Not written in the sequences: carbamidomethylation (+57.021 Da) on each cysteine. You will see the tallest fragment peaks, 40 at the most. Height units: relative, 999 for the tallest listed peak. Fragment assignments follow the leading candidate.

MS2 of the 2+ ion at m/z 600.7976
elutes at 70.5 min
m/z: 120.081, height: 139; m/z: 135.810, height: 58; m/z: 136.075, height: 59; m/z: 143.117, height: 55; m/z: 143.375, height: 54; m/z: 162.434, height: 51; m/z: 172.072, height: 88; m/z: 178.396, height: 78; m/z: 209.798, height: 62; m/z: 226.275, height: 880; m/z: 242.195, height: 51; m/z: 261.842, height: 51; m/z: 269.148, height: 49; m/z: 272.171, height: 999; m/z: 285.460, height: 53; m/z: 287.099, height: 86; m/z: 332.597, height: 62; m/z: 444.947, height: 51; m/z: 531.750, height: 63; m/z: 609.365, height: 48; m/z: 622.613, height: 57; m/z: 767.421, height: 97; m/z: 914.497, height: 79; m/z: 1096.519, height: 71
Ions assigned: 120.081 (imm(F)), 767.421 (y7), 172.072 (b2), 287.099 (b3), 914.497 (y8), 136.075 (imm(Y)), 609.365 (y5)
Proposed sequence: NGDFSAYSVIK
Reliability: very likely
Modifications: none
Calculated mass: 1199.5823 Da
Mass error: -1.3 ppm
Source protein: Uncharacterized protein (CHLRE_09g411300v5, A0A2K3DFL2)
Location: 187-197
Neutral mass: 1199.581 Da
Order not shown by the fragments: N1-G2, S5-A6, Y7-K11

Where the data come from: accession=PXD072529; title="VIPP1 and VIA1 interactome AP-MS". Species listed for the study: Synechocystis sp. PCC 6803 and Chlamydomonas reinhardtii. Sample details: extract: co-immunoprecipitation eluate, in-gel trypsin digest. The proteins had been digested by trypsin. Fragmentation used: HCD.